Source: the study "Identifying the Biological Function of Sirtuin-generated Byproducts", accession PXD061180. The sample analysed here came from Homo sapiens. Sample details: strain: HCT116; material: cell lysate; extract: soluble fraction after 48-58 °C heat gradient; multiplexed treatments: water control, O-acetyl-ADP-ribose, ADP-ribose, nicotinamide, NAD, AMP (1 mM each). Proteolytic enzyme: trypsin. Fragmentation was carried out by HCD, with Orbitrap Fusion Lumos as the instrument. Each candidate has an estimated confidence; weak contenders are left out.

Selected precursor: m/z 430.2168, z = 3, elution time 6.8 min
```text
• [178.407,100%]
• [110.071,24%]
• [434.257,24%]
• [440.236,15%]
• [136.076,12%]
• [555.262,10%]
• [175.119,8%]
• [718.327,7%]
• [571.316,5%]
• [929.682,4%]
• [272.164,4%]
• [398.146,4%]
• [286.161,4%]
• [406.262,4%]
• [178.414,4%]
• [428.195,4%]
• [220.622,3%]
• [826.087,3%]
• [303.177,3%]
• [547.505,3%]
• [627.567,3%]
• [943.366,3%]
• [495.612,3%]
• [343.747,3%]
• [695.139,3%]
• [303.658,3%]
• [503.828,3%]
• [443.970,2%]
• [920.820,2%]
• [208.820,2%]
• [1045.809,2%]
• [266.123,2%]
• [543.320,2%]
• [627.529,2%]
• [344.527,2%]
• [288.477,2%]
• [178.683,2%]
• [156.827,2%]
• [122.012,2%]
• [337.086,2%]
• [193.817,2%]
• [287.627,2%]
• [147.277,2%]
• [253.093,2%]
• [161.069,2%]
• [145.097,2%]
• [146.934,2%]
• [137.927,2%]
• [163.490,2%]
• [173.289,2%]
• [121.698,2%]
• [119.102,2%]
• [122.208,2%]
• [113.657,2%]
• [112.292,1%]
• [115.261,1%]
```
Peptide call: [+304.2071]-EHYDHQR - secure, 99%
Mods: a TMTpro tag on the N-terminus; Monoisotopic mass: 1287.6281 Da; Matched intensity: 39%; Bond coverage: 6 of 6; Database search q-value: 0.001; Observed mass: 1287.629 Da
Identified fragments: [(110.071, "imm(H)"), (136.076, "imm(Y)"), (175.119, "y1"), (220.622, "y3 2+"), (286.161, "b2 2+"), (303.177, "y2"), (406.262, "a1"), (428.195, "y6 2+"), (434.257, "b1"), (440.236, "y3"), (543.320, "a2"), (555.262, "y4"), (571.316, "b2"), (718.327, "y5")]